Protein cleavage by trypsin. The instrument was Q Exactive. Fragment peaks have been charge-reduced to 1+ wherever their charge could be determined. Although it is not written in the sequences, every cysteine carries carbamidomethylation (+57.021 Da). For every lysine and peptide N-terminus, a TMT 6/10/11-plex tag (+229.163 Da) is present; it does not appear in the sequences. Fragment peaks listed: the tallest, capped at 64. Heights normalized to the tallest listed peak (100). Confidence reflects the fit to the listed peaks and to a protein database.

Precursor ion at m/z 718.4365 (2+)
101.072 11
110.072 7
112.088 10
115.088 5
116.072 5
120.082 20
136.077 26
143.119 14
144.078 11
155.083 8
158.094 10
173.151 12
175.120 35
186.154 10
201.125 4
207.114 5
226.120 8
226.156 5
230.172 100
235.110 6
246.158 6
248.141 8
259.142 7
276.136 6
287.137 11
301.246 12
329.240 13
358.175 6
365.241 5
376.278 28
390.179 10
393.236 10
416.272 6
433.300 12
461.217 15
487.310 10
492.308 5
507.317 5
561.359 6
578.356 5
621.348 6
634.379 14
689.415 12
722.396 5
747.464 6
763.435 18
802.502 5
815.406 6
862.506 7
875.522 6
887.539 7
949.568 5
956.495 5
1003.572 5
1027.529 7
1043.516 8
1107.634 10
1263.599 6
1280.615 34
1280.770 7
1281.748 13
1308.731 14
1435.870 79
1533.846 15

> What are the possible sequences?
VSAFIQQGK, 99%

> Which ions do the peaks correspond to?
101.072  immonium Q
120.082  immonium F
230.172  intact tag
301.246  a1
329.240  b1
376.278  y1
416.272  b2
433.300  y2
487.310  b3
561.359  y3
634.379  b4
689.415  y4
747.464  b5
802.502  y5
875.522  b6
949.568  y6
1107.634  y8
1435.870  parent

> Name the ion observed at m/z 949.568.
The signal at m/z 949.568 is annotated y6: the last 6 residues (FIQQGK), charge 1+.

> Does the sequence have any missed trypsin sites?
Zero missed sites.

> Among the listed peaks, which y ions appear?
y1, y2, y3, y4, y5, y6 and y8.